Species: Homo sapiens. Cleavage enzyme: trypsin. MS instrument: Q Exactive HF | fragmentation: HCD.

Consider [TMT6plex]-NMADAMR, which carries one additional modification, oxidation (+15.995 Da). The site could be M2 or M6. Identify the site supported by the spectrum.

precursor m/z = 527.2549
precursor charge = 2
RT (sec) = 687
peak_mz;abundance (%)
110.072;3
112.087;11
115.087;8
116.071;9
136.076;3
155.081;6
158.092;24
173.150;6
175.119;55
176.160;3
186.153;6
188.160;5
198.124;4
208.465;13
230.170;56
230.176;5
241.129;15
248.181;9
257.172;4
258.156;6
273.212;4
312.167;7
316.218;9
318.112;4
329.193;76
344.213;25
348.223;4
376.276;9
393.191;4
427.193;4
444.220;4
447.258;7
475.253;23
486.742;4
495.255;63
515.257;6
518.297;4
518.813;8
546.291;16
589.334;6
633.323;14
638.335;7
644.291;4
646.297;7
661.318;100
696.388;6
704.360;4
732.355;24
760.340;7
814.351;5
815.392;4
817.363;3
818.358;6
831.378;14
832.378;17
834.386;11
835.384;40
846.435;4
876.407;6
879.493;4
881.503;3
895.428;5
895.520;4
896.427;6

It sits on M6: [TMT6plex]-NMADAM[Oxidation]R. The site that agrees with b2 at 475.253, b4 at 661.318 and b5 at 732.355 is M6 and not M2.

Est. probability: 99%
Fragment assignments: y1 (175.12), y3 (393.19), b1 (344.21), b2 (475.25), b3 (546.29), b4 (661.32), b5 (732.36), y1-NH3 (158.09), y2-CH4SO (258.16), y3-CH4SO (329.19), y4-CH4SO (444.22), y5-CH4SO (515.26), y6-CH4SO (646.30), b4-NH3 (644.29), b6-CH4SO (815.39), a1 (316.22), a2 (447.26), a3 (518.30), a4 (633.32), a5 (704.36), prec-CH4SO++ (495.26), internal MAD (318.11), imm(R-NH3) (112.09), intact tag (230.17)